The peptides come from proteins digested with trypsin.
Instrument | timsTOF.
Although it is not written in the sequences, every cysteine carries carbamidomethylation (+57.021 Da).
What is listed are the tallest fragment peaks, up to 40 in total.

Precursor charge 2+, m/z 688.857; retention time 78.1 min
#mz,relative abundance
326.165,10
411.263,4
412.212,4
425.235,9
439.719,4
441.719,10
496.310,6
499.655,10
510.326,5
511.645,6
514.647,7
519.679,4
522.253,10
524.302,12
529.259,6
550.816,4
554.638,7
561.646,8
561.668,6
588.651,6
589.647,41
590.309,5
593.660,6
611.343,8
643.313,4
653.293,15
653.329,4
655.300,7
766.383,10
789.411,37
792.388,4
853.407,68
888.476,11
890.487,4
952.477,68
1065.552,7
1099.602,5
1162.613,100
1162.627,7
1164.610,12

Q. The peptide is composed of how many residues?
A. Residues: 12.

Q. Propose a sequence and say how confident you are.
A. VDPLVSLMM[+15.9949]VEK - probable, 90%; else VDPLVSLM[+15.9949]MVEK - unlikely, 5%
Too few site-determining ions to place the modification firmly.

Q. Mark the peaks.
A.
internal-DPL: 326.165
b4+: 425.235
a5+: 496.310
internal-PLVSL: 510.326
y4+: 522.253
b5+: 524.302
b6+: 611.343
y5+: 653.293
y6+: 766.383
y7-CH4SO+: 789.411
y7+: 853.407
y8-CH4SO+: 888.476
y8+: 952.477
y9+: 1065.552
y10+: 1162.627

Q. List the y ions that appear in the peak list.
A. y4, y5, y6, y7, y8, y9 and y10.

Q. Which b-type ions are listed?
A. b4, b5 and b6.

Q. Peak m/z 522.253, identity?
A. The ion at m/z 522.253 is y4+, corresponding to the last 4 residues (MVEK), charge 1+.